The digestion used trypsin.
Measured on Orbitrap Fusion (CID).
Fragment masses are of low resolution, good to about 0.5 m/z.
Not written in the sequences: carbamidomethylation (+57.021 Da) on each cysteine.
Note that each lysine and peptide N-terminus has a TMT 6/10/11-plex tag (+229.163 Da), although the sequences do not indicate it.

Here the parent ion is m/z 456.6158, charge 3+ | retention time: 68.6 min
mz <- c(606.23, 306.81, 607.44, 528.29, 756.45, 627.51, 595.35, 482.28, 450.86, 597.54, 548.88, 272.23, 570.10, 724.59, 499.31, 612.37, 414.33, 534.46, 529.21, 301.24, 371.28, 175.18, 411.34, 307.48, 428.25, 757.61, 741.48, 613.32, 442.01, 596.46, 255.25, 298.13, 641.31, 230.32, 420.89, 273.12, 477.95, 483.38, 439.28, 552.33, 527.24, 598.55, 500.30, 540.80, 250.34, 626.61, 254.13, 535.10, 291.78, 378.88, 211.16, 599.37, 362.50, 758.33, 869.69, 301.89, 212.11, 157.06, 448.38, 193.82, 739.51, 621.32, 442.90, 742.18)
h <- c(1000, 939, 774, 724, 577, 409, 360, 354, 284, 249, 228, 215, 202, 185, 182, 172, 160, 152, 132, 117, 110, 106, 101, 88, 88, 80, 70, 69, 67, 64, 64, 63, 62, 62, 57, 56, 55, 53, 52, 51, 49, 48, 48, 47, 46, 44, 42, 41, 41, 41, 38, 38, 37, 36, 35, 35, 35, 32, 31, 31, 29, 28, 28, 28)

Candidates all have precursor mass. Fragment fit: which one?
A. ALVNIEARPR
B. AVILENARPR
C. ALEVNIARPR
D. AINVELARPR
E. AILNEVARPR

AINVELARPR, option D. Count the b and y ions that match: 15 for A, 15 for B, 15 for C, 20 for D and 16 for E.

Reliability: confident, 99%
Labelled peaks: 175.18 y1 | 272.23 y2 | 428.25 y3 | 499.31 y4 | 612.37 y5 | 306.81 y5 2+ | 741.48 y6 | 371.28 y6 2+ | 420.89 y7 2+ | 477.95 y8 2+ | 534.46 y9 2+ | 301.24 b1 | 414.33 b2 | 528.29 b3 | 627.51 b4 | 756.45 b5 | 378.88 b5 2+ | 869.69 b6 | 548.88 b8 2+ | 597.54 b9 2+ | 254.13 y2-H2O | 411.34 y3-NH3 | 482.28 y4-NH3 | 450.86 precursor-H2O 3+ | 483.38 y4-NH3 iso1 | 529.21 b3 iso1 | 613.32 y5 iso1 | 757.61 b5 iso1